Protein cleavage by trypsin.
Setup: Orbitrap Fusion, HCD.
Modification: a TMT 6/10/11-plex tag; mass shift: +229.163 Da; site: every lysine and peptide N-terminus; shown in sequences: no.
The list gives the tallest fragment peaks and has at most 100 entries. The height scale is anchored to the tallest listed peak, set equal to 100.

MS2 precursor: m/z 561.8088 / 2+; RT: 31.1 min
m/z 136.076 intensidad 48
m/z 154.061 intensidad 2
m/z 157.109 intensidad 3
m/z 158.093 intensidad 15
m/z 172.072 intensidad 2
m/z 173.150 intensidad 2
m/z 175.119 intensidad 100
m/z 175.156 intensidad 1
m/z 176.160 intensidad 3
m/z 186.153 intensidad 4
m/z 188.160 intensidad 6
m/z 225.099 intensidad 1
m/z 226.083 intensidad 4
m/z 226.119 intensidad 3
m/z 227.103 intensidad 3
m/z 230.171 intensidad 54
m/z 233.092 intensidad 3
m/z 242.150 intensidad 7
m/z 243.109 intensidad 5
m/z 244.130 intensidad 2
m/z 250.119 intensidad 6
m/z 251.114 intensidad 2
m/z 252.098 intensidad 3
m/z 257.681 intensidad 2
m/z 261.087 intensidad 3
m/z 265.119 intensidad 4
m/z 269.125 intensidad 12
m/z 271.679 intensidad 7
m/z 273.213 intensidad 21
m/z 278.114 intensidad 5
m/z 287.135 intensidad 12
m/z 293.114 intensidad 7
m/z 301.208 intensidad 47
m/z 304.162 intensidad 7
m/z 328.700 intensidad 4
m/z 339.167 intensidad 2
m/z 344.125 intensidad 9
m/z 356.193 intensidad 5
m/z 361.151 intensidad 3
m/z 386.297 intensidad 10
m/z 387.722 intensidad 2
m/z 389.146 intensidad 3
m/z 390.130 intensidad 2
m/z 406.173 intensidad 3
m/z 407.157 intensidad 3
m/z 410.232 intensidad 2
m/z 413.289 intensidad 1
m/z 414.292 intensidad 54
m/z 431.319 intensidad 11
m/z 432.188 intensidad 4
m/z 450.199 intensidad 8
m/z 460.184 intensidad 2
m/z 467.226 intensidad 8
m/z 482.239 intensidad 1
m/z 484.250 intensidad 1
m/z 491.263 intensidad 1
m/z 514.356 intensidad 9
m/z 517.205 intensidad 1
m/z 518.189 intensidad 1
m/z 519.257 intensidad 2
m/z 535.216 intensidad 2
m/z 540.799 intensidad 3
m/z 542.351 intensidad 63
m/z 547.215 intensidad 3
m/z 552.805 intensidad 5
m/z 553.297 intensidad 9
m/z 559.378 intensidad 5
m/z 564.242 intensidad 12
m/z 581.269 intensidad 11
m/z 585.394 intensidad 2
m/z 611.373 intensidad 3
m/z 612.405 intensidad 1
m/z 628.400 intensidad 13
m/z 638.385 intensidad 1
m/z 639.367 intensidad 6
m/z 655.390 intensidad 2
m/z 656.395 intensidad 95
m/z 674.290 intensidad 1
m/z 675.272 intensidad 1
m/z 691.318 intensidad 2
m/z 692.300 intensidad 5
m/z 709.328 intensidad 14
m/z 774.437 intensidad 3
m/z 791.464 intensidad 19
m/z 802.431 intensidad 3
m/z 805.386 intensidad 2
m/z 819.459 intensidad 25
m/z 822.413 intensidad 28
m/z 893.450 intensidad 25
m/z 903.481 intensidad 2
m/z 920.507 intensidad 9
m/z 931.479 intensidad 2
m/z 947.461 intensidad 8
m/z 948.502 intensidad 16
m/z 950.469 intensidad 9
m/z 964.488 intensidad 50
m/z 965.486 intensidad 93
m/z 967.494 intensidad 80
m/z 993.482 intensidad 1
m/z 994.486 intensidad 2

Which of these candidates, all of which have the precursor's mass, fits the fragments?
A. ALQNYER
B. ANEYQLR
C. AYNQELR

Option A, ALQNYER. The matched b and y ions number 12 for A, 4 for B and 4 for C.

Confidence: confident
Explained peaks: Imm-Y at 136.08; y1-H2O at 157.11; y1-NH3 at 158.09; y1 at 175.12; tag ion at 230.17; internal LQ at 242.15; internal QN at 243.11; internal NY-CO at 250.12; internal YE-CO at 265.12; a1 at 273.21; internal NY at 278.11; y2-NH3 at 287.14; internal YE at 293.11; b1 at 301.21; y2 at 304.16; internal LQN at 356.19; a2 at 386.30; internal NYE-H2O at 389.15; internal QNY at 406.17; internal NYE at 407.16; b2 at 414.29; y3-NH3 at 450.20; y3 at 467.23; a3 at 514.36; internal LQNY at 519.26; internal QNYE at 535.22; b3 at 542.35; precursor-H2O++ at 552.81; precursor-NH3++ at 553.30; y4-NH3 at 564.24; y4 at 581.27; a4 at 628.40; b4-H2O at 638.39; b4-NH3 at 639.37; b4 at 656.40; y5-H2O at 691.32; y5-NH3 at 692.30; y5 at 709.33; a5 at 791.46; b5-NH3 at 802.43; y6-NH3 at 805.39; b5 at 819.46; y6 at 822.41; a6 at 920.51; b6-NH3 at 931.48; b6 at 948.50